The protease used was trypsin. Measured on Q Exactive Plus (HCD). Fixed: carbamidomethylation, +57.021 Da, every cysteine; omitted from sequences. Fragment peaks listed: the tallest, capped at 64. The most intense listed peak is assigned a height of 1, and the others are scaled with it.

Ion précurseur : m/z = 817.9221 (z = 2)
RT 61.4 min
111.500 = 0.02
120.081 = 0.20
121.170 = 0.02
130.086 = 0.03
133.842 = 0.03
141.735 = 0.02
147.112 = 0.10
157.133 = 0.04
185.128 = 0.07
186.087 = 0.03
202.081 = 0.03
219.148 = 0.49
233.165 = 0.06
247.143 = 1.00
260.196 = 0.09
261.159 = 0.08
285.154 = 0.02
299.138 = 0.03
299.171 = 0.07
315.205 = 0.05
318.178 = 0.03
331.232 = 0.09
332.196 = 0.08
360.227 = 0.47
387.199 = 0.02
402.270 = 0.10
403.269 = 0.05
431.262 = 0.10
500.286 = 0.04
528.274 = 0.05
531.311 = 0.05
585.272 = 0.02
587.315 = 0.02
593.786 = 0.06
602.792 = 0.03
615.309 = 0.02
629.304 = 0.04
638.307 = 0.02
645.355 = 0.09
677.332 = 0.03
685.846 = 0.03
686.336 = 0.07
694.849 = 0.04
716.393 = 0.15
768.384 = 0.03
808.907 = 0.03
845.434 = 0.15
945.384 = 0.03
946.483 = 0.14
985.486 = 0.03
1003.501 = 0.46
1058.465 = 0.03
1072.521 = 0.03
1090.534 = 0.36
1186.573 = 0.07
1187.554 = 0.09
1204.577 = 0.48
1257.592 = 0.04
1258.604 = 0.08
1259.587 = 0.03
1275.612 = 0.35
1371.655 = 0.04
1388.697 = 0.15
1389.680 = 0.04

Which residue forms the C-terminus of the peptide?
Lysine [K].

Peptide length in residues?
16 residues long.

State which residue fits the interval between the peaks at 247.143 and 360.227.
Here the gap is 113.084, a match for leucine or isoleucine (L/I) with its residue mass of 113.084.

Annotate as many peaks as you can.
y_1 +K: 147.112
y_2 +I: 260.196
y_3 +A: 331.232
y_4 +A: 402.270
y_5 +E: 531.311
y_6 +N: 645.355
y_7 +A: 716.393
y_8 +E: 845.434
y_9 +T: 946.483
y_10 +G: 1003.501
y_11 +S: 1090.534
y_12 +N: 1204.577
y_12(2+): 602.792
y_13 +A: 1275.612
y_13(2+): 638.307
y_14 +L: 1388.697
y_14(2+): 694.849
y_15(2+) +F: 768.384
b_2 +VF: 247.143
b_3 +L: 360.227
b_4 +A: 431.262
y_1-NH3: 130.086
y_10-H2O: 985.486
y_11-H2O: 1072.521
y_12-H2O: 1186.573
y_12-NH3: 1187.554
y_12-H2O(2+): 593.786
y_13-H2O: 1257.592
y_13-H2O(2+): 629.304
y_14-H2O(2+): 685.846
y_14-NH3(2+): 686.336
b_5-NH3: 528.274
b_6-NH3: 615.309
a_2: 219.148
a_4: 403.269
prec-H2O(2+): 808.907
internal LA-CO: 157.133
internal LA: 185.128
internal AN: 186.087
internal NS: 202.081
internal FL-CO: 233.165
internal FL: 261.159
internal LAN: 299.171
internal FLA: 332.196
immonium F: 120.081

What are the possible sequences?
VFLANSGTEANEAAIK [0.99]

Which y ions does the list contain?
y1, y2, y3, y4, y5, y6, y7, y8, y9, y10, y11, y12, y13, y14 and y15.

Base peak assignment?
Assignment for m/z 247.143: b_2, i.e. the first 2 residues (VF), charge 1+.

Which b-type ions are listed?
b2, b3 and b4.